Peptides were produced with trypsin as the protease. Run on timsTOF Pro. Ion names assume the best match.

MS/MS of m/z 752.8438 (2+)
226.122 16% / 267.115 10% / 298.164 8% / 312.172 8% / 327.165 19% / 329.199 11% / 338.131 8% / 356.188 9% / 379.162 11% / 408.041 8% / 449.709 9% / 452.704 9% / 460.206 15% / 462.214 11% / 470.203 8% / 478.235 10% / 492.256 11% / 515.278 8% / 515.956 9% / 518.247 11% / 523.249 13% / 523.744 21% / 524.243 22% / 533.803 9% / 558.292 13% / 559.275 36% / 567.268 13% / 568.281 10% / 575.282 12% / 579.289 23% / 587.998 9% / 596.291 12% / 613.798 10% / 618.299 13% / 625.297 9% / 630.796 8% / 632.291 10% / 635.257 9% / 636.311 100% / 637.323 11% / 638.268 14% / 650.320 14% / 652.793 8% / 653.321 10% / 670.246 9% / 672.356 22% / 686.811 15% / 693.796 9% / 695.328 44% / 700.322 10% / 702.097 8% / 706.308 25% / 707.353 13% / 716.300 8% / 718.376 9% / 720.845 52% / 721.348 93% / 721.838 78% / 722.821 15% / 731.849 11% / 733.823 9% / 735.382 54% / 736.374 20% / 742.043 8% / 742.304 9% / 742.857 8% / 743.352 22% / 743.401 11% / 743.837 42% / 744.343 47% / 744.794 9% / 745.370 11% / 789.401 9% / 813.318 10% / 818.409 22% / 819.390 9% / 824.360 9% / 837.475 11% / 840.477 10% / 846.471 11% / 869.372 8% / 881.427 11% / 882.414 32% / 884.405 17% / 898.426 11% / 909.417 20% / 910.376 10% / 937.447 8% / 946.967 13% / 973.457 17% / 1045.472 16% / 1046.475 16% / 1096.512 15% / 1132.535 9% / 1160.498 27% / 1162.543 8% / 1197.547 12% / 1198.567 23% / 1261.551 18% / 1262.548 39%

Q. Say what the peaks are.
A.
ion	m/z
y4	492.26
y5	579.29
y6	636.31
y7	735.38
y8	882.41
y9	1045.47
y9^2	523.25
y10	1160.50
y11	1261.55
y12^2	695.33
b4	460.21
b7	869.37
y6-H2O	618.30
y10-CH4SO	1096.51
y11-CH4SO	1197.55
y12-NH3^2	686.81
b2-H2O	226.12
b3-H2O	327.17
b6-CH4SO	706.31
p-CH4SO^2	720.85
p-H2O^2	743.84
p-H2O^2 iso1	744.34
y9 iso1	1046.48

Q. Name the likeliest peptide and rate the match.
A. {"DKTDYM[Oxidation]VGSYGPR": 0.99}

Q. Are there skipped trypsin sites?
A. The chain stayed uncut after K2, which makes 1.

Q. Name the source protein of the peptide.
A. Rho GDP-dissociation inhibitor 1 (ARHGDIA, P52565), residues 140 to 152.